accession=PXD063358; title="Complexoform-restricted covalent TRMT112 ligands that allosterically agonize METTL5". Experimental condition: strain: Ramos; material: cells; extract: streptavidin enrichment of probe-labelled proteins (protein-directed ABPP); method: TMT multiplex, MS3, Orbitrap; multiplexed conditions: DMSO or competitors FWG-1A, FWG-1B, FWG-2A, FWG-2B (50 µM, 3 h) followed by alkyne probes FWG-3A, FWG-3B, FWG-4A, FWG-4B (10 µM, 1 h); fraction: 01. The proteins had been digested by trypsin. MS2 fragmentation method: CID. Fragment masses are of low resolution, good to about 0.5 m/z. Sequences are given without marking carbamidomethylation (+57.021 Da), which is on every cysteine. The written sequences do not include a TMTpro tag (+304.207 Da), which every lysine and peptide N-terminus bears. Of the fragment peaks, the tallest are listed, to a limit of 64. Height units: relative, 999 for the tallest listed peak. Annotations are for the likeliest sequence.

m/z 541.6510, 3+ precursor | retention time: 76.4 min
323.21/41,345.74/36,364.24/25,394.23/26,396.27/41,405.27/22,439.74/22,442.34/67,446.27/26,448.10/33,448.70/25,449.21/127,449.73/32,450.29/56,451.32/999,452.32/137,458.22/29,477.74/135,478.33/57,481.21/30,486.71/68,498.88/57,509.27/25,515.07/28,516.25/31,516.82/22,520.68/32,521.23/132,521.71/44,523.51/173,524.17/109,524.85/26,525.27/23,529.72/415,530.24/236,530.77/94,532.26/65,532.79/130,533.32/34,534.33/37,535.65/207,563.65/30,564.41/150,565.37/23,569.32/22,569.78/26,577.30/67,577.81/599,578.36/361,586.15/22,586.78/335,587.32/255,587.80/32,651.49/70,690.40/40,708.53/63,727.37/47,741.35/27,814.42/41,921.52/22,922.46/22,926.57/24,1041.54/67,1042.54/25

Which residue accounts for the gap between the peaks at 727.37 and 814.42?
A gap of 87.05 fits serine (S), residue mass 87.03.

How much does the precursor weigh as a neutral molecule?
With 1.00728 as the proton mass, (m/z − 1.00728) × 3 = 1621.931 Da.

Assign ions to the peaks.
451.32 -> y1 +K; 564.41 -> y2 +L; 651.49 -> y3 +S; 708.53 -> y4 +G; 405.27 -> y5 2+ +T; 727.37 -> b3 +FFQ; 814.42 -> b4 +S; 530.24 -> b7 2+ +TGS; 477.74 -> b6-H2O 2+; 1041.54 -> b7-H2O; 521.23 -> b7-H2O 2+; 577.81 -> b8-H2O 2+; 449.21 -> y6 2+ or b5-H2O 2+; 586.78 -> b8 2+ or y8 2+; 535.65 -> parent-H2O 3+; 565.37 -> y2 isotope

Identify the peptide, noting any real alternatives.
1. FFQSTGSLK (confidence 0.99)